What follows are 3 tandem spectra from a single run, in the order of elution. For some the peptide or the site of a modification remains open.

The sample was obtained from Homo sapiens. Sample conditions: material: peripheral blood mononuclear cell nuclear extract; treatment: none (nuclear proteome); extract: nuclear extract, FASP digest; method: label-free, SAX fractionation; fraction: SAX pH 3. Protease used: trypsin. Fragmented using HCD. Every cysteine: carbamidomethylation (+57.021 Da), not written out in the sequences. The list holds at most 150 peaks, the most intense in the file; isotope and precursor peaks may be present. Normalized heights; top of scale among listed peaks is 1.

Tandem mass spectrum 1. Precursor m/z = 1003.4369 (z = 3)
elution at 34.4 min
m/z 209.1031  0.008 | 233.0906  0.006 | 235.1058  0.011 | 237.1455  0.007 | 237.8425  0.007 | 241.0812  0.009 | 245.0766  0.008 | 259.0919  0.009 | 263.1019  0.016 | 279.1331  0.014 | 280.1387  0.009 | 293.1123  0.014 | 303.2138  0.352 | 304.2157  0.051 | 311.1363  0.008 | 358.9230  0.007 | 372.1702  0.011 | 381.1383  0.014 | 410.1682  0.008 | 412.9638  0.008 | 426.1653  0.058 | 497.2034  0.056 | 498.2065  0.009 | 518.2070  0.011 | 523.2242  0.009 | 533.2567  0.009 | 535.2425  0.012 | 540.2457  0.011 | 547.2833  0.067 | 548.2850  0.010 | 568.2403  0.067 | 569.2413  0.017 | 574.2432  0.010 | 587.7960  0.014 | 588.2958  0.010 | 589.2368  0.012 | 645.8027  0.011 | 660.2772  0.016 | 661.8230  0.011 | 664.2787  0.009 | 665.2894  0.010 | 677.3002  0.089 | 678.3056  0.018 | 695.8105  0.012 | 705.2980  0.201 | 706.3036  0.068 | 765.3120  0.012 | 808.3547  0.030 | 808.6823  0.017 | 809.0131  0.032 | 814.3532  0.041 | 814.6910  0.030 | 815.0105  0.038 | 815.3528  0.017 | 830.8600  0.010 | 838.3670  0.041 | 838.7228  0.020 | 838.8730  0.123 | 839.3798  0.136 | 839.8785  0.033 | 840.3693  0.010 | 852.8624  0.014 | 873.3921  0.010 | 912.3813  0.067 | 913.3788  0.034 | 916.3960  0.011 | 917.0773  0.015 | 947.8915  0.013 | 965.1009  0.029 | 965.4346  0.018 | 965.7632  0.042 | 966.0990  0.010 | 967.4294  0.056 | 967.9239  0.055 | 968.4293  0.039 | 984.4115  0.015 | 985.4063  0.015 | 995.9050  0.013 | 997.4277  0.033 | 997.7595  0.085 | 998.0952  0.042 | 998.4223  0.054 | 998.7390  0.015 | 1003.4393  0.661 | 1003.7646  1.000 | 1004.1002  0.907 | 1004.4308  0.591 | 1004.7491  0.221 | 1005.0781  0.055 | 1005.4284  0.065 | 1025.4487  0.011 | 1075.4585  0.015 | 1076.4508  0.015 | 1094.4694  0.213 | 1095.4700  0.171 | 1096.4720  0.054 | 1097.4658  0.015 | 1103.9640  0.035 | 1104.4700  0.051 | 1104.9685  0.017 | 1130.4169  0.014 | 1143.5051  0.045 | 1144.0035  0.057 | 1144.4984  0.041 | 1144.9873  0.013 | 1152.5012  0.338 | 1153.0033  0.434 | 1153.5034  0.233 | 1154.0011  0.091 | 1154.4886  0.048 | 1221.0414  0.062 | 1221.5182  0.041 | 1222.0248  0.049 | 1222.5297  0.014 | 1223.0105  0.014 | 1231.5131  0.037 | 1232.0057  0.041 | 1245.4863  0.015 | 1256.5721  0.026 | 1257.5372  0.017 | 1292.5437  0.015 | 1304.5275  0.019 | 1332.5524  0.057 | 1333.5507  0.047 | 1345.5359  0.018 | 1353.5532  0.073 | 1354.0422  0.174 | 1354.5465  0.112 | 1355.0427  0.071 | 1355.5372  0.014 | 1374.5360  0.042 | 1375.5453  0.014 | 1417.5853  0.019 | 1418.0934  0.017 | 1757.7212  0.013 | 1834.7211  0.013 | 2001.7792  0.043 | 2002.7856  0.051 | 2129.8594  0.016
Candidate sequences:
1) DFYAAHPSADAAN[Deamidated]GSNEDRGEVADEDKR: 0.90
Annotated peaks: 209.1031 internal AH | 235.1058 a2 | 245.0766 internal ED | 263.1019 b2 | 280.1387 internal AAH | 303.2138 y2 | 304.2157 y2 M+1 | 311.1363 internal FY | 426.1653 b3 | 497.2034 b4 | 498.2065 b4 M+1 | 540.2457 a5 | 547.2833 y4 | 548.2850 y4 M+1 | 568.2403 b5 | 569.2413 b5 M+1 | 587.7960 y10++ | 588.2958 y10++ M+1 | 677.3002 a6 | 678.3056 a6 M+1 | 705.2980 b6 | 706.3036 b6 M+1 | 838.8730 y15++ | 839.3798 y15++ M+1 | 839.8785 y15++ M+2 | 967.4294 y18++ | 967.9239 y18++ M+1 | 968.4293 y18++ M+2 | 995.9050 b19++ | 997.4277 precursor-H2O+++ | 997.7595 precursor-NH3+++ | 998.0952 precursor-NH3+++ M+1 | 998.4223 precursor-NH3+++ M+2 | 1003.4393 precursor+++ | 1075.4585 b10 | 1103.9640 y21++ | 1104.4700 y21++ M+1 | 1104.9685 y21++ M+2 | 1143.5051 y22-H2O++ | 1144.0035 y22-H2O++ M+1 | 1144.4984 y22-H2O++ M+2 | 1152.5012 y22++ | 1153.0033 y22++ M+1 | 1153.5034 y22++ M+2 | 1154.0011 y22++ M+3 | 1221.0414 y23++ | 1223.0105 b24-NH3++ | 1231.5131 b24++ | 1232.0057 b24++ M+1 | 1256.5721 y24++ | 1332.5524 b13 | 1333.5507 b13 M+1 | 1353.5532 b26++ | 1417.5853 b27++ | 1418.0934 b27++ M+1 | 1834.7211 b18

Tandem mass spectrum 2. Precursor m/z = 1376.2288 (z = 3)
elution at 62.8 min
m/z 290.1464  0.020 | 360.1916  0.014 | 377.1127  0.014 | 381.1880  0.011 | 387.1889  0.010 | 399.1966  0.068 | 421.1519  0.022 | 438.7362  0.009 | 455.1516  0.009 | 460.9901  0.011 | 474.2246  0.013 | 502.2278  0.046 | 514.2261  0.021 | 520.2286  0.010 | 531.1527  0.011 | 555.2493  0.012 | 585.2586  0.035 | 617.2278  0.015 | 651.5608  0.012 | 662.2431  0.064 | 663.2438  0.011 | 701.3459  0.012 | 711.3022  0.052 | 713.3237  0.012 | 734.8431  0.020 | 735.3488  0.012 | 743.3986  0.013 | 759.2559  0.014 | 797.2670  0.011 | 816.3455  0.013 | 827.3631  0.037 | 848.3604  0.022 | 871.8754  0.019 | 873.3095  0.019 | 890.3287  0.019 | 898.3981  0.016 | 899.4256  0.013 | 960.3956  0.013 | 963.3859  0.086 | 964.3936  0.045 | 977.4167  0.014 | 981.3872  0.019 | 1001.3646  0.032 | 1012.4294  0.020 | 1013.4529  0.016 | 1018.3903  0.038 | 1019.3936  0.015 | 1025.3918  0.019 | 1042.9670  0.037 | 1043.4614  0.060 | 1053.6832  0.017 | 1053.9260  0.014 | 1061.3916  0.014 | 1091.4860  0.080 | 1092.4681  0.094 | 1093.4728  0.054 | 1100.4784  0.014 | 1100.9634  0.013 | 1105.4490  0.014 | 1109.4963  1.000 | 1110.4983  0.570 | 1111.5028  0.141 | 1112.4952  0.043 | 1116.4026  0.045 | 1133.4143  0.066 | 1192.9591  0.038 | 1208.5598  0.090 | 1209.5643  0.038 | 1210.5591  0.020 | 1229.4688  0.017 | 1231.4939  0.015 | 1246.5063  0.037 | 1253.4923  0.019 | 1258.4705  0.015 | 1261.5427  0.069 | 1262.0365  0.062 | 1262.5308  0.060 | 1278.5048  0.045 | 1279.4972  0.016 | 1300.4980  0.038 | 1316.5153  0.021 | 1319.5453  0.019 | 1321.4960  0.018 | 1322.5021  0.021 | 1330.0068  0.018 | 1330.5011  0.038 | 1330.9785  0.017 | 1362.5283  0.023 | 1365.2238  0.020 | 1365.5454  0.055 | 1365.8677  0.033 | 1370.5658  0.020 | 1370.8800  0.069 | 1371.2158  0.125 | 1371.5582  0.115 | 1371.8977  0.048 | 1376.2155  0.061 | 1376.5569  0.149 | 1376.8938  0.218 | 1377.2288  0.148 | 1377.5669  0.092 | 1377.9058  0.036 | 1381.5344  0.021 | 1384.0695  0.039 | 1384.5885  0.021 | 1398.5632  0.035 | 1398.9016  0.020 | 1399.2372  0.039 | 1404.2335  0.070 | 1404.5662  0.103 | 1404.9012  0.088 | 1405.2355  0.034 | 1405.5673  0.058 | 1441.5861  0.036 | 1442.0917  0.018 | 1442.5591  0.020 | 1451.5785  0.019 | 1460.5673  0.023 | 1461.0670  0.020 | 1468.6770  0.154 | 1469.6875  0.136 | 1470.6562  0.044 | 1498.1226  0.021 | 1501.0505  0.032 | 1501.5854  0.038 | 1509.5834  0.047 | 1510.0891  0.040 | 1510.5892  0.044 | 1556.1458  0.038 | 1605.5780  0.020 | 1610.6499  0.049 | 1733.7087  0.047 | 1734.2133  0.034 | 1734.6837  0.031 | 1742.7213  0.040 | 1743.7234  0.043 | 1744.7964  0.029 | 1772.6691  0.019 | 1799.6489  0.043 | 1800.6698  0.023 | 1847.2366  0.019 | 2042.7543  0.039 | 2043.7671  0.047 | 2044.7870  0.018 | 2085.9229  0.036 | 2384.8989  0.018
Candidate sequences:
1) IGDTCDNNQDIDEDGHQN[Deamidated]NLDNCPYVPNANQADHDK: 0.75
2) IGDTCDNNQDIDEDGHQ[Deamidated]NNLDNCPYVPNANQADHDK: 0.10
3) IGDTCDNNQDIDEDGHQNN[Deamidated]LDNCPYVPNANQADHDK: 0.10
Positional isomers that this scan does not fully resolve.
Annotated peaks (top candidate): 360.1916 internal PYV | 377.1127 internal DTC | 381.1880 y3-H2O | 387.1889 b4 | 399.1966 y3 | 421.1519 internal CPY | 514.2261 y4 | 555.2493 y10++ | 585.2586 y5 | 662.2431 b6 | 663.2438 b6 M+1 | 713.3237 y6 | 734.8431 y13++ | 735.3488 y13++ M+1 | 759.2559 b7-NH3 | 827.3631 y7 | 871.8754 y15++ | 873.3095 b8-NH3 | 890.3287 b8 | 898.3981 y8 | 977.4167 y17-NH3++ | 1001.3646 b9-NH3 | 1012.4294 y9 | 1018.3903 b9 | 1019.3936 b9 M+1 | 1042.9670 y18++ | 1043.4614 y18++ M+1 | 1091.4860 y10-H2O | 1092.4681 y10-NH3 | 1093.4728 y10-NH3 M+1 | 1100.4784 y19++ | 1109.4963 y10 | 1110.4983 y10 M+1 | 1111.5028 y10 M+2 | 1116.4026 b10-NH3 | 1133.4143 b10 | 1192.9591 b21++ | 1208.5598 y11 | 1209.5643 y11 M+1 | 1210.5591 y11 M+2 | 1229.4688 b11-NH3 | 1246.5063 b11 | 1261.5427 y22++ | 1262.0365 y22++ M+1 | 1262.5308 y22++ M+2 | 1321.4960 b23-NH3++ | 1330.0068 b23++ | 1330.5011 b23++ M+1 | 1370.5658 precursor-NH3+++ | 1376.2155 precursor+++ | 1376.5569 precursor+++ M+1 | 1376.8938 precursor+++ M+2 | 1377.2288 precursor+++ M+3 | 1468.6770 y13 | 1469.6875 y13 M+1 | 1501.0505 b26-NH3++ | 1509.5834 b26++ | 1510.0891 b26++ M+1 | 1510.5892 b26++ M+2 | 1605.5780 b14 | 1610.6499 y28-NH3++ | 1742.7213 y15 | 1743.7234 y15 M+1 | 1799.6489 b16 | 2042.7543 b18 | 2043.7671 b18 M+1 | 2044.7870 b18 M+2 | 2384.8989 b21

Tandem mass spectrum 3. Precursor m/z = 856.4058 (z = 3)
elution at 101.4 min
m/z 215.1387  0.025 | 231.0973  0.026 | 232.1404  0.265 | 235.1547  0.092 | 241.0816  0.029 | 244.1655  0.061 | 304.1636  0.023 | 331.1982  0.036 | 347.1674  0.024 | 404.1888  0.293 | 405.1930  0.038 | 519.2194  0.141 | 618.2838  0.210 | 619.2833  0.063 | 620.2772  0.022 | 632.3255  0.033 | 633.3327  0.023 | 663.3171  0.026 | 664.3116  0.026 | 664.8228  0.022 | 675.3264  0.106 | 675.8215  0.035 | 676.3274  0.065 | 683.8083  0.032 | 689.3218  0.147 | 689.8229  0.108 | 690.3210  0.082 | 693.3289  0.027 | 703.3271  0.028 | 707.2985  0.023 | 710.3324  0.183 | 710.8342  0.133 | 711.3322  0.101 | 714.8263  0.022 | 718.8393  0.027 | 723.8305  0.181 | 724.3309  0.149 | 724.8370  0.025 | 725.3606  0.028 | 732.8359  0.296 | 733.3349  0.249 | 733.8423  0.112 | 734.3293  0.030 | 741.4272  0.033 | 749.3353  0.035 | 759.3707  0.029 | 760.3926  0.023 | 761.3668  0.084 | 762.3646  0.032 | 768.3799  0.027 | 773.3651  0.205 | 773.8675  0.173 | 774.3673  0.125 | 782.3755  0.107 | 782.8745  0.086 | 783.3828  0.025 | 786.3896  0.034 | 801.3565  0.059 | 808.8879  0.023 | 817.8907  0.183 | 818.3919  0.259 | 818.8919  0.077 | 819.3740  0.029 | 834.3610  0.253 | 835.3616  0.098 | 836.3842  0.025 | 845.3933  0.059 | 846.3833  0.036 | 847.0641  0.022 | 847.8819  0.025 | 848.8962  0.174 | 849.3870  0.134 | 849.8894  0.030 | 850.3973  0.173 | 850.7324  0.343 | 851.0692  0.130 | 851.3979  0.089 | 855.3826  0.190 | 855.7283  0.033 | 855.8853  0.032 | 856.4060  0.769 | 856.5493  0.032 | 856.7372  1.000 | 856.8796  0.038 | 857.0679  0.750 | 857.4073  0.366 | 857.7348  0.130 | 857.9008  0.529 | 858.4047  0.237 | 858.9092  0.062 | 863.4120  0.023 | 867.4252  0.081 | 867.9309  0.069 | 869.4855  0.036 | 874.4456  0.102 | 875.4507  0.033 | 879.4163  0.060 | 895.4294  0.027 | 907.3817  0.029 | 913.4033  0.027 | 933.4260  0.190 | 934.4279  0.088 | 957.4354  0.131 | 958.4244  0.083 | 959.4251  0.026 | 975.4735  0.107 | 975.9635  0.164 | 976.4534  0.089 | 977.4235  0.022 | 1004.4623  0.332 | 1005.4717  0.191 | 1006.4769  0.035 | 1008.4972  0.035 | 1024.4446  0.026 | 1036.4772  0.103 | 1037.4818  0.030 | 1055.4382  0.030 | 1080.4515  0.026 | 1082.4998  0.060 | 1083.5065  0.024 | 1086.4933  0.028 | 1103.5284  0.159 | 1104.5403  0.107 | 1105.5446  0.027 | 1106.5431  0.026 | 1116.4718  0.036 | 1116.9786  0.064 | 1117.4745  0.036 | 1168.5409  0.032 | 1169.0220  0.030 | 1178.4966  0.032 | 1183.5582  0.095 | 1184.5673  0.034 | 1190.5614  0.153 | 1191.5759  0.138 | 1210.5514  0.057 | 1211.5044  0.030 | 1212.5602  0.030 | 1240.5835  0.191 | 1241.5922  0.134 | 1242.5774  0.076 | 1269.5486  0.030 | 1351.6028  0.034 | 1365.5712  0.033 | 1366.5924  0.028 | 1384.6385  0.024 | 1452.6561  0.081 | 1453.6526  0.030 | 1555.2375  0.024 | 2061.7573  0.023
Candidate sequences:
1) LRGEQMASYFGHSVAVTDVN[Deamidated]GDGR: 0.99
Annotated peaks: 232.1404 y2 | 347.1674 y3 | 404.1888 y4 | 405.1930 y4 M+1 | 519.2194 y5 | 618.2838 y6 | 619.2833 y6 M+1 | 664.3116 y13++ | 683.8083 y14-H2O++ | 689.3218 b12++ | 689.8229 b12++ M+1 | 690.3210 b12++ M+2 | 723.8305 b13-H2O++ | 724.3309 b13-H2O++ M+1 | 724.8370 b13-H2O++ M+2 | 732.8359 b13++ | 733.3349 b13++ M+1 | 733.8423 b13++ M+2 | 768.3799 b7-H2O | 773.3651 b14-H2O++ | 773.8675 b14-H2O++ M+1 | 774.3673 b14-H2O++ M+2 | 782.3755 b14++ | 782.8745 b14++ M+1 | 783.3828 b14++ M+2 | 786.3896 b7 | 808.8879 b15-H2O++ | 817.8907 b15++ | 818.3919 b15++ M+1 | 818.8919 b15++ M+2 | 834.3610 y8 | 835.3616 y8 M+1 | 847.8819 y16++ | 850.3973 precursor-H2O+++ | 850.7324 precursor-NH3+++ | 851.0692 precursor-NH3+++ M+1 | 851.3979 precursor-NH3+++ M+2 | 856.4060 precursor+++ | 856.7372 precursor+++ M+1 | 857.0679 precursor+++ M+2 | 857.4073 precursor+++ M+3 | 867.4252 b16++ | 867.9309 b16++ M+1 | 933.4260 y9 | 934.4279 y9 M+1 | 975.4735 b18++ | 1004.4623 y10 | 1005.4717 y10 M+1 | 1006.4769 y10 M+2 | 1008.4972 a9 | 1036.4772 b9 | 1037.4818 b9 M+1 | 1082.4998 b20++ | 1086.4933 y11-NH3 | 1103.5284 y11 | 1104.5403 y11 M+1 | 1105.5446 y11 M+2 | 1106.5431 y11 M+3 | 1168.5409 b22++ | 1183.5582 b10 | 1184.5673 b10 M+1 | 1190.5614 y12 | 1240.5835 b11 | 1241.5922 b11 M+1 | 1384.6385 y14